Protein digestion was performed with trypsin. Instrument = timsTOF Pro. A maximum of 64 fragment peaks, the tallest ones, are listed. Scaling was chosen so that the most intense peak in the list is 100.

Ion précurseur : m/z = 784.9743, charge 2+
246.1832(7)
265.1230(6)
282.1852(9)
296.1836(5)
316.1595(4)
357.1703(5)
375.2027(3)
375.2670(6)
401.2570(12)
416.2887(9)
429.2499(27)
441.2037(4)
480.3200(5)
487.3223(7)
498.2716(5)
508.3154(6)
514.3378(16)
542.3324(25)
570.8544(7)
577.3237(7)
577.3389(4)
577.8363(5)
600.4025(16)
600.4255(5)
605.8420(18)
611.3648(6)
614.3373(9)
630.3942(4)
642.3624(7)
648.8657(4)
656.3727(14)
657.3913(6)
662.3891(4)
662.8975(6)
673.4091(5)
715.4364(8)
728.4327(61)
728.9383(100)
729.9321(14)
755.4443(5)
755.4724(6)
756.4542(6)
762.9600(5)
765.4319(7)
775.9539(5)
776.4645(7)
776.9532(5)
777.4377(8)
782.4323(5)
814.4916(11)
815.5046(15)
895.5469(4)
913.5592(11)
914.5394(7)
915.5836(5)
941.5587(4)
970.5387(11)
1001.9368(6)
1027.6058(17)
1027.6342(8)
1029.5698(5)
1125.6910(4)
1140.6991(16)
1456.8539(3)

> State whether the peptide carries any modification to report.
None.

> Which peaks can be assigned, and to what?
y2 +VK 246.18; y4 +GL 416.29; y5 +A 487.32; y6 +I 600.40; y7 +D 715.44; y8 +V 814.49; y9 +V 913.56; y10 +N 1027.61; y11 +L 1140.70; y11^2 570.85; y14^2 +PAF 728.43; b3 +IPA 282.19; b4 +F 429.25; b5 +L 542.33; b6 +N 656.37; b7 +V 755.44; y9-H2O 895.55; a4 401.26; a5 514.34; parent-H2O^2 775.95; parent-NH3^2 776.46; internal-FLN 375.20; internal-PAFLNV 642.36; y14^2 13C 728.94

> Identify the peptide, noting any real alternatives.
IPAFLNVVDIAGLVK (99%)

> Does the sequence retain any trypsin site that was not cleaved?
Zero.

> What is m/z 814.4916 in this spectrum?
At m/z 814.4916 the ion is y8, which denotes the last 8 residues (VDIAGLVK), charge 1+.

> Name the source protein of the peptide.
Obg-like ATPase 1 (OLA1, Q2HJ33), residues 84 to 98.